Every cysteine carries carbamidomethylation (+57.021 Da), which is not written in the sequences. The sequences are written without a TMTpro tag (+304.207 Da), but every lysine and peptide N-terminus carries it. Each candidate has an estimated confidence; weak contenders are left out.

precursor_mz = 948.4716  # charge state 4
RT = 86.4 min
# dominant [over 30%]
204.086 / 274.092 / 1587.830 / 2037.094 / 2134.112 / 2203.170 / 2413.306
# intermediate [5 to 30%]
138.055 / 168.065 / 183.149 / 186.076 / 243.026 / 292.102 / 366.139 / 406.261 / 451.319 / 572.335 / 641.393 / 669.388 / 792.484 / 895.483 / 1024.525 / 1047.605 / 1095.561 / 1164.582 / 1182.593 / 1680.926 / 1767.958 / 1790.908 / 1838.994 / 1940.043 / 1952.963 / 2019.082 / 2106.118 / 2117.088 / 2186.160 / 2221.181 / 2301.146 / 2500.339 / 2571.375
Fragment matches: y22-H3PO4 2203.17, y20 2037.09, y24-H3PO4 2413.31, b7-H3PO4 1024.53, y16 1680.93, b4-H3PO4 669.39, b1 406.26, b6-H3PO4 895.48, b3-H3PO4 572.34, y17 1767.96, y25-H3PO4 2500.34, y21-H3PO4 2106.12, b8-H3PO4 1095.56, y18 1838.99, y22 2301.15, y10 1047.61, y20-H2O 2019.08, b9-H3PO4 1182.59, y19 1940.04, y26-H3PO4 2571.38, y7 792.48
What it could be:
1. TPS(+79.97)PPEEASPLPS(+79.97)PTASPNHTLAPASPAPVRPR (confidence 95%)
PTMs: phosphorylation on S3 and phosphorylation on S13
Share of listed intensity explained: 48%
Bonds covered: 9 of 32
Measured neutral mass: 3789.857 Da
Residues whose order the peaks leave open: P2-L11, P12-S13, P18-A23, P24-S26, P27-R33

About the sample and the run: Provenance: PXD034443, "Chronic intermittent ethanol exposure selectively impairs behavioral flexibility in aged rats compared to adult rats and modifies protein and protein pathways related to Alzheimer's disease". Taxonomy: Rattus norvegicus. enzyme=trypsin. Tandem mass spectra were obtained on Q Exactive HF.